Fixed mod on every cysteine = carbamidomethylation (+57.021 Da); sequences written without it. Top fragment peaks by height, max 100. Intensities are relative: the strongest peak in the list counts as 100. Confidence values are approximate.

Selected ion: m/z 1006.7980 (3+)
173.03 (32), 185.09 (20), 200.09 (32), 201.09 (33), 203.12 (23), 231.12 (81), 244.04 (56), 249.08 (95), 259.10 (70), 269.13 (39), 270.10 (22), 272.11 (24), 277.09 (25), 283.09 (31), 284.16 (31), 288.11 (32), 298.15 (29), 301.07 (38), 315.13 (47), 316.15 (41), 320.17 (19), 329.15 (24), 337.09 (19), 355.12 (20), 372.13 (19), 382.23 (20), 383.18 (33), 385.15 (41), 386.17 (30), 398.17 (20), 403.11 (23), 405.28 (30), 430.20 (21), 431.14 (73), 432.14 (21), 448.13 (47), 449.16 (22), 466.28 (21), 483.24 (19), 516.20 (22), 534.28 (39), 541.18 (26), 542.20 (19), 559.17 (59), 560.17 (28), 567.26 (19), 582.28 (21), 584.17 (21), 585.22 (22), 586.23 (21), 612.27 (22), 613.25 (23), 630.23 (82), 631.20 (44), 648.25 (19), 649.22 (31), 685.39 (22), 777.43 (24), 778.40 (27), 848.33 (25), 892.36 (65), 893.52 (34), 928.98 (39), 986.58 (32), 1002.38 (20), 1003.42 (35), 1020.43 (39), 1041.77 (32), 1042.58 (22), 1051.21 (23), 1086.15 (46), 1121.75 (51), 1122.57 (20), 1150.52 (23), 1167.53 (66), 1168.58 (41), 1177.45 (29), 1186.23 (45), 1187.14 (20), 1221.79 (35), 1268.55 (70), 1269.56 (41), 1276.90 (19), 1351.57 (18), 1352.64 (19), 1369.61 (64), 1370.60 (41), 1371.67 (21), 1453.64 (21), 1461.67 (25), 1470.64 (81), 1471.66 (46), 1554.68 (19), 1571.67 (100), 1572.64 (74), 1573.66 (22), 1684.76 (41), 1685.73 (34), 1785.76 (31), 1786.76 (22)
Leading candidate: EFGDQAEAAQDATLTTTTFQNEDEK(+8.01)NK(+8.01)
Match confidence: 99%
Mods: a heavy SILAC label on K25 and a heavy SILAC label on K27
Calculated mass: 3017.3709 Da
Order taken from the database: E1-F2, G3-Q5, A9-Q10, N26-K27
Interpreted peaks: [(203.12, "y3++"), (249.08, "a2"), (259.10, "b2-H2O"), (269.13, "y2"), (277.09, "b2"), (405.28, "y3"), (431.14, "b4-H2O"), (432.14, "b4-H2O isotope"), (516.20, "y4-H2O"), (534.28, "y4"), (559.17, "b5-H2O"), (630.23, "b6-H2O"), (631.20, "b6-H2O isotope"), (648.25, "b6"), (649.22, "y5"), (685.39, "y11++"), (777.43, "y13-H2O++ or b7"), (778.40, "y6"), (848.33, "b8"), (892.36, "y7"), (928.98, "y16++"), (986.58, "y17++"), (1002.38, "y8-H2O"), (1020.43, "y8"), (1086.15, "y19++"), (1121.75, "y20++"), (1150.52, "y9-NH3"), (1167.53, "y9"), (1168.58, "y9 isotope"), (1186.23, "y21++"), (1221.79, "y22++"), (1268.55, "y10"), (1269.56, "y10 isotope"), (1351.57, "y11-H2O"), (1352.64, "y11-NH3"), (1369.61, "y11"), (1370.60, "y11 isotope"), (1453.64, "y12-NH3"), (1470.64, "y12"), (1471.66, "y12 isotope"), (1554.68, "y13-NH3"), (1571.67, "y13"), (1572.64, "y13 isotope"), (1684.76, "y14"), (1685.73, "y14 isotope"), (1785.76, "y15"), (1786.76, "y15 isotope")]

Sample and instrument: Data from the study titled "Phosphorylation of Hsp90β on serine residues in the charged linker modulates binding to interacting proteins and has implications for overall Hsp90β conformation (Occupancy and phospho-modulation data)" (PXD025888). Sampled organism(s): Homo sapiens. MS instrument: Orbitrap Fusion. Low-resolution MS/MS; allow 0.5 m/z on fragment masses.